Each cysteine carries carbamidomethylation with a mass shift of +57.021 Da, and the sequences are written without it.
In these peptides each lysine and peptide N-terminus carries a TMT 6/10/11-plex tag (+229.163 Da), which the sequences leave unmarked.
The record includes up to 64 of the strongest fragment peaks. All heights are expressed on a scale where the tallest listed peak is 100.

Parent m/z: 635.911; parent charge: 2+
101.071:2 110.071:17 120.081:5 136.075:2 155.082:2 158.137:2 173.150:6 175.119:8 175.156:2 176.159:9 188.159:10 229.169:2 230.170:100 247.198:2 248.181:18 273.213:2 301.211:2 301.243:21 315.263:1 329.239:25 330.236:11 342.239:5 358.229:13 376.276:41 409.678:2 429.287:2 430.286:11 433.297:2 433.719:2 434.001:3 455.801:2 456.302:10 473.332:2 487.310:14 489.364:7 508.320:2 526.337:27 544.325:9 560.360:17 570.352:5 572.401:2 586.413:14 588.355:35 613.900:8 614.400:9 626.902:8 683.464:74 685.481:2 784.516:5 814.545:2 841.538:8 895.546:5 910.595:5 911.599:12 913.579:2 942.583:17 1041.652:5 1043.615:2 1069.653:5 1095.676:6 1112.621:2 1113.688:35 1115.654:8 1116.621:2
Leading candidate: VTGTPPIK
Conf.: confident
Mods: only the fixed ones | Chemical formula: C53[13C]8H105N11[15N]2O15 | Calculated mass: 1269.8062 Da | Bonds covered: 7 of 7 | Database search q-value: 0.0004 | From protein: Titin (TTN, Q8WZ42) | Taxon: Homo sapiens | Observed mass: 1269.807 Da | Order taken from the database: none
Fragment ions:
230.170,cleaved tag
301.243,a1
329.239,b1
342.239,y4(2+)
376.276,y1
430.286,b2
487.310,b3
489.364,y2
560.360,a4
570.352,b4-H2O
586.413,y3
588.355,b4
626.902,p-H2O(2+)
683.464,y4
784.516,y5
841.538,y6
895.546,b7
942.583,y7

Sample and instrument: Biological source: Homo sapiens. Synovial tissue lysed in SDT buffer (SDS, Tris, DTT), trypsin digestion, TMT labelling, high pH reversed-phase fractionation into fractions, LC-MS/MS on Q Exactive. The protease here was trypsin. MS/MS on Q Exactive, fragmentation by HCD.